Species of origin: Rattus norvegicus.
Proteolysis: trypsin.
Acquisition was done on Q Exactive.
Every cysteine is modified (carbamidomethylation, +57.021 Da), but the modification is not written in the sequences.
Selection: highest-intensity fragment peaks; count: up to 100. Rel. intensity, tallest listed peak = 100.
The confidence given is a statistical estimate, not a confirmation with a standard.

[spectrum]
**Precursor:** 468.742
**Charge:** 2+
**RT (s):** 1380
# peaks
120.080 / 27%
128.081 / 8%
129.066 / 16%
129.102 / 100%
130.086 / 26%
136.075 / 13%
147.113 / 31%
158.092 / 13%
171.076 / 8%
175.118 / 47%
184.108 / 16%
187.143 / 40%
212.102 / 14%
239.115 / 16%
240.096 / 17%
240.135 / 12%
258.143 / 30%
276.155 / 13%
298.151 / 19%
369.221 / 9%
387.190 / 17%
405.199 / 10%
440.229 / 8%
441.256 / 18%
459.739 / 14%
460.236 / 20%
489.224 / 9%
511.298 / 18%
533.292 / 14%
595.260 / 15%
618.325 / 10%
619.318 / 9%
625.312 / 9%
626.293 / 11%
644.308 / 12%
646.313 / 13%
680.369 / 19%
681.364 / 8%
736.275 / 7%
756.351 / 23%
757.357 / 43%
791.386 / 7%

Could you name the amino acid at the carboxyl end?
It is lysine (K).

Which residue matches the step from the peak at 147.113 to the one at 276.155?
The gap comes to 129.042. The residue that fits is glutamate (E), residue mass 129.043.

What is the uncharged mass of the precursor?
In daltons, 935.469, from (m/z − 1.00728) × 2.

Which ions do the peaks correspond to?
147.113: y1, 276.155: y2, 405.199: y3, 533.292: y4, 680.369: y5, 129.102: y1-H2O, 130.086: y1-NH3, 258.143: y2-H2O, 387.190: y3-H2O, 791.386: y6-NH3, 239.115: b2-H2O, 240.096: b2-NH3, 644.308: b5-NH3, 459.739: precursor-H2O 2+, 460.236: precursor-NH3 2+, 120.080: F immonium

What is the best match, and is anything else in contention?
QQFKEEK 0.99

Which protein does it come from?
Integrin alpha-7 (Itga7, Q63258), residues 1087 to 1093.

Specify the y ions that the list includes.
y1, y2, y3, y4 and y5.

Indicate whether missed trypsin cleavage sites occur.
Missed cleavages: 1; C-terminal to K4.

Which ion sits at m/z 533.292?
The ion y4 accounts for m/z 533.292: the last 4 residues (KEEK), charge 1+.